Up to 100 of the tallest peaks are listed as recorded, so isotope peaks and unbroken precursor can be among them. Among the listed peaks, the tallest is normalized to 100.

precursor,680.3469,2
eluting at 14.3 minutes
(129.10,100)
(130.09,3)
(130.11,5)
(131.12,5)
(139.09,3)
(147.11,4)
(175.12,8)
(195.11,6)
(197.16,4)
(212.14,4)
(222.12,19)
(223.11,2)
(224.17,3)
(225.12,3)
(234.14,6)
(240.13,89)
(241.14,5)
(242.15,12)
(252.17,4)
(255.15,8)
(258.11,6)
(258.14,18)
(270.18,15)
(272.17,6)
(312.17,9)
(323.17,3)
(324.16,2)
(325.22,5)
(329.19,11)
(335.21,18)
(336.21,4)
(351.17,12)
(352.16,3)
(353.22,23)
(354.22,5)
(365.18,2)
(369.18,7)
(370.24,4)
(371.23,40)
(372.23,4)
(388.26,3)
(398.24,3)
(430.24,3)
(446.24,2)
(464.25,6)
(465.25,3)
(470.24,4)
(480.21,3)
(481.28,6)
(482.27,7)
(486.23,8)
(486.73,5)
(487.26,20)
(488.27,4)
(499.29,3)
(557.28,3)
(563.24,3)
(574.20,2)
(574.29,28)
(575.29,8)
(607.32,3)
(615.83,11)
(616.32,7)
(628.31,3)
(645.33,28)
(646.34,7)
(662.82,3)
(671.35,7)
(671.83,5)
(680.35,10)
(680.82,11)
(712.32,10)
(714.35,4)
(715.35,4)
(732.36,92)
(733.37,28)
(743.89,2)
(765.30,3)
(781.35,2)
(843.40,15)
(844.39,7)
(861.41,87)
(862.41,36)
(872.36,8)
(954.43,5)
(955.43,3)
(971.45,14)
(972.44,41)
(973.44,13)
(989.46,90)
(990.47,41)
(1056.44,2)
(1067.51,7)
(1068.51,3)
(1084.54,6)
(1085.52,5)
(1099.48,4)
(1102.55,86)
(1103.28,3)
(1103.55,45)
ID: EKLQESASGTGPR
P(correct): 99%
Runners-up: none close
Elemental formula: C55H94N18O22; Precursor error: +0.2 ppm; Matched intensity: 74%; Bond coverage: 12 of 12
Fragment ions:
- y1, 175.12
- y2, 272.17
- y3, 329.19
- y4, 430.24
- y5, 487.26
- y6, 574.29
- y7, 645.33
- y7^2+, 323.17
- y8, 732.36
- y9, 861.41
- y10, 989.46
- y11, 1102.55
- y12^2+, 615.83
- b2, 258.14
- b3, 371.23
- b4, 499.29
- y2-NH3, 255.15
- y3-NH3, 312.17
- y5-NH3, 470.24
- y8-H2O, 714.35
- y9-H2O, 843.40
- y10-H2O, 971.45
- y10-NH3, 972.44
- y10-H2O^2+, 486.23
- y11-H2O, 1084.54
- y11-NH3, 1085.52
- y12-NH3^2+, 607.32
- b2-H2O, 240.13
- b3-H2O, 353.22
- b4-H2O, 481.28
- precursor-H2O^2+, 671.35
- precursor-NH3^2+, 671.83
- precursor^2+, 680.35
- LQ internal, 242.15
- QE internal, 258.11
- KLQ internal, 370.24
- b2-H2O M+1, 241.14
- b3-H2O M+1, 354.22
- b3 M+1, 372.23
- y10-H2O^2+ M+1, 486.73
- y5 M+1, 488.27
- y6 M+1, 575.29
- y12^2+ M+1, 616.32
- y7 M+1, 646.34
- y8 M+1, 733.37
- y9 M+1, 862.41
- y10-NH3 M+1, 973.44
- y10 M+1, 990.47
- y11 M+1, 1103.55

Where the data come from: The sample: run type: standard. The data were collected using HCD fragmentation. The sample consists of synthetic peptides.